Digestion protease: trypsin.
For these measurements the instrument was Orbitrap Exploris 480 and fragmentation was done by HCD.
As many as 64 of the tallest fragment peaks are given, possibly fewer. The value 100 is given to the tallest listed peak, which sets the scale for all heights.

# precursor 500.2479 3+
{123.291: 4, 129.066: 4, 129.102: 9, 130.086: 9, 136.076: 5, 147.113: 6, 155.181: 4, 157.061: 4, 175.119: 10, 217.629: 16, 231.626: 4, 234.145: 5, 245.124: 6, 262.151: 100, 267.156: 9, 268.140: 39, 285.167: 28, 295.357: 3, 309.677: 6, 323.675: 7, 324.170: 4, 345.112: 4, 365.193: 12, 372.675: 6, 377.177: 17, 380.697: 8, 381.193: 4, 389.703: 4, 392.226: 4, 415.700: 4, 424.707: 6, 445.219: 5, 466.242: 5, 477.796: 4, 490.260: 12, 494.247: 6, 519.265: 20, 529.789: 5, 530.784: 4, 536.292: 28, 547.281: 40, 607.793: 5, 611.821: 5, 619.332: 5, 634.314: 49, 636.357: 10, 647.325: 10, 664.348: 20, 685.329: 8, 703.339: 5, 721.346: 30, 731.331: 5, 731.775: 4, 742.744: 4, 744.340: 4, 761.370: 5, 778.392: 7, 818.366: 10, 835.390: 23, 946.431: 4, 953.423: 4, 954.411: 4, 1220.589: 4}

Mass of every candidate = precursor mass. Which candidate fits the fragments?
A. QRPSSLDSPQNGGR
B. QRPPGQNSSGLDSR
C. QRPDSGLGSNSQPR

Answer: B
b and y ions with a match: 4 for A, 14 for B and 3 for C.

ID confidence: firm, 99%
Ion assignments:
| m/z | ion |
|---|---|
| 175.12 | y1 |
| 231.63 | b4-NH3^2+ |
| 245.12 | y2-NH3 |
| 262.15 | y2 |
| 267.16 | b2-H2O |
| 268.14 | b2-NH3 |
| 285.17 | b2 |
| 323.68 | b6-H2O^2+ |
| 324.17 | b6-NH3^2+ |
| 365.19 | b3-NH3 |
| 377.18 | y3 |
| 380.70 | b7-H2O^2+ |
| 389.70 | b7^2+ |
| 424.71 | b8-NH3^2+ |
| 490.26 | y4 |
| 494.25 | precursor-H2O^3+ |
| 519.27 | b5-NH3 |
| 536.29 | b5 |
| 547.28 | y5 |
| 607.79 | y12^2+ |
| 634.31 | y6 |
| 636.36 | a6 |
| 647.33 | b6-NH3 |
| 664.35 | b6 |
| 703.34 | y7-H2O |
| 721.35 | y7 |
| 761.37 | b7-NH3 |
| 778.39 | b7 |
| 818.37 | y8-NH3 |
| 835.39 | y8 |